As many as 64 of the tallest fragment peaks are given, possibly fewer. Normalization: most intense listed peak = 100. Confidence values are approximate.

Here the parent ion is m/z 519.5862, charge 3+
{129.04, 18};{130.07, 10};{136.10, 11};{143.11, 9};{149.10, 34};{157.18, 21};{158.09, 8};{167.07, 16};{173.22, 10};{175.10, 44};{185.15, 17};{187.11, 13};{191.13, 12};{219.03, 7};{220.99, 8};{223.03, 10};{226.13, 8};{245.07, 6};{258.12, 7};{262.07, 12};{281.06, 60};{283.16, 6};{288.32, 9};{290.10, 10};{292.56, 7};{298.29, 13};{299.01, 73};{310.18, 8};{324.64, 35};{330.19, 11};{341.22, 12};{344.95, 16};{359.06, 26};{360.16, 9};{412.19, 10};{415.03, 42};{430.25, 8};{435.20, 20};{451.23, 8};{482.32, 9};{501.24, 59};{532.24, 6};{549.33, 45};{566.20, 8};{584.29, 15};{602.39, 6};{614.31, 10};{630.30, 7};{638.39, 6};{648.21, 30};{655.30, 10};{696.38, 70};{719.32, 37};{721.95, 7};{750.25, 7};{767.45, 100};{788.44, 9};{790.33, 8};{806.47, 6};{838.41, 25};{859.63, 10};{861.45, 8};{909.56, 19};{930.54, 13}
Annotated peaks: 175.10 [y1 +R], 288.32 [y2 +L], 435.20 [y3 +F], 549.33 [y4 +N], 696.38 [y5 +F], 767.45 [y6 +A], 838.41 [y7 +A], 909.56 [y8 +A], 359.06 [b3 +DKD], 430.25 [b4 +A], 501.24 [b5 +A], 648.21 [b6 +M(+15.99)], 324.64 [b6^2], 719.32 [b7 +A], 790.33 [b8 +A], 861.45 [b9 +A], 157.18 [y1-H2O], 532.24 [y4-NH3], 226.13 [b2-H2O], 341.22 [b3-H2O], 412.19 [b4-H2O], 630.30 [b6-H2O]
Suggested sequence: DKDAAM(+15.99)AAAFNFLR
ID confidence: firm, 99%
PTMs: oxidation on M6
Molecular formula: C68H105N19O21S
Precursor mass error: -5.5 ppm
Intensity explained: 51%
Cleavages seen: 11 of 13
Protein match: Elongation factor 1-beta (AB1Y20_000683, A0AB34K8Q3)
Position in protein: 284-297
Species: Prymnesium parvum
Residues whose order the peaks leave open: D1-D3

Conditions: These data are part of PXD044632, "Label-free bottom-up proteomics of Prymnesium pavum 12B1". This one is from Prymnesium parvum. Sample details: strain: 12B1; material: lyophilized cell pellet; extract: tryptic peptides (urea/SDS lysate). Protein cleavage by trypsin. Spectra were acquired by HCD fragmentation; the instrument was Orbitrap Fusion. The fragment scans are low resolution (about ±0.5 m/z).